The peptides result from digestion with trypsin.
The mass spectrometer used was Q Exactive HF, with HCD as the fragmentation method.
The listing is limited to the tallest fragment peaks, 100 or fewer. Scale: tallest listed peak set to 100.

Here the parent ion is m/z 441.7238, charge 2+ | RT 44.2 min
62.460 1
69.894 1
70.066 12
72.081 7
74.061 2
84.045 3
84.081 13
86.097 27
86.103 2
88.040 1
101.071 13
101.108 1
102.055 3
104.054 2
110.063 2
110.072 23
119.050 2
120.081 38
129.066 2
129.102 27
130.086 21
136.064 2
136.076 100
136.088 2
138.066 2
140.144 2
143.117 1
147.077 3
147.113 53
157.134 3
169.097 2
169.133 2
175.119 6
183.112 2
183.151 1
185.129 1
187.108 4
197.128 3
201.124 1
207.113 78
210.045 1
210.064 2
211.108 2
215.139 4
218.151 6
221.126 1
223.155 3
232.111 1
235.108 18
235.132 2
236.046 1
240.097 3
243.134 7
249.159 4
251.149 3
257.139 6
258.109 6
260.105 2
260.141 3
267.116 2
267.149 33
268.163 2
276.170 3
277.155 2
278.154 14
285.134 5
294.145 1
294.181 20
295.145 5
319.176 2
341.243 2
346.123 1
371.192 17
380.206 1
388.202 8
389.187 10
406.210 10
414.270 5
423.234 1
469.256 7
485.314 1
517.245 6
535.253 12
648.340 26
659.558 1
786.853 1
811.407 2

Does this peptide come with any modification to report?
No, nothing to report.

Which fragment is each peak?
147.113 y1, 278.154 y2, 406.210 y3, 535.253 y4, 648.340 y5, 811.407 y6, 235.108 b2, 129.102 y1-H2O, 130.086 y1-NH3, 260.141 y2-H2O, 388.202 y3-H2O, 389.187 y3-NH3, 517.245 y4-H2O, 207.113 a2, 215.139 internal LE-CO, 232.111 internal QM-CO, 240.097 internal EQ-H2O, 243.134 internal LE, 249.159 internal YL-CO, 258.109 internal EQ, 260.105 internal QM, 277.155 internal YL, 371.192 internal LEQ, 84.045 immonium E-H2O, 84.081 immonium K-NH3, 86.097 immonium L/I, 101.071 immonium Q, 101.108 immonium K, 102.055 immonium E, 104.054 immonium M, 136.076 immonium Y

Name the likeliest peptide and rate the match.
{"AYLEQMK": 0.99}

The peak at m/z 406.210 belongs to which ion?
The signal at m/z 406.210 is annotated y3: the last 3 residues (QMK), charge 1+.

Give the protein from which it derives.
Sodium/potassium-transporting ATPase subunit beta-1 (nkb-1, Q93235, Caenorhabditis elegans), residues 125 to 131.

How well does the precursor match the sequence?
The expected m/z is 441.7231, making the error +1.5 ppm.